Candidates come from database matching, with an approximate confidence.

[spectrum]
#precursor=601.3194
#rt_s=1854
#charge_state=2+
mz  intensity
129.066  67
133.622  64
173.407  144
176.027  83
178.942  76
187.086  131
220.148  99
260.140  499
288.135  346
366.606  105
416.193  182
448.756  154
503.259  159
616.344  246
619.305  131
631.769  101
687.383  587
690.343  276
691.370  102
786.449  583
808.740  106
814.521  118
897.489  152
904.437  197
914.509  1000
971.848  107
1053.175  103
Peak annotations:
| m/z | ion |
|---|---|
| 503.259 | y4 |
| 616.344 | y5 +L |
| 687.383 | y6 +A |
| 786.449 | y7 +V |
| 914.509 | y8 +Q |
| 288.135 | b2 +TW |
| 416.193 | b3 +Q |
| 897.489 | y8-NH3 |
| 448.756 | y8-H2O^2 |
| 260.140 | a2 |
Peptide: TWQVALQEAR, probability 99%
Modified residues: none | Theoretical neutral mass: 1200.6251 Da | Intensity explained: 66% | Cleavages seen: 5 of 9 | From protein: Aspartyl/asparaginyl beta-hydroxylase (FEAC_21390, A0A0D8FS92) | Protein's organism: Ferrimicrobium acidiphilum

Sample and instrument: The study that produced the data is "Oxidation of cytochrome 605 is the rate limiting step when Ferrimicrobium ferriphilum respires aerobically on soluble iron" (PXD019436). The sample was obtained from Ferrimicrobium acidiphilum DSM 19497. The sample: strain: DSM 19497; material: cells. The proteins underwent trypsin digestion. MS2 spectra: HCD, acquired on Orbitrap Fusion.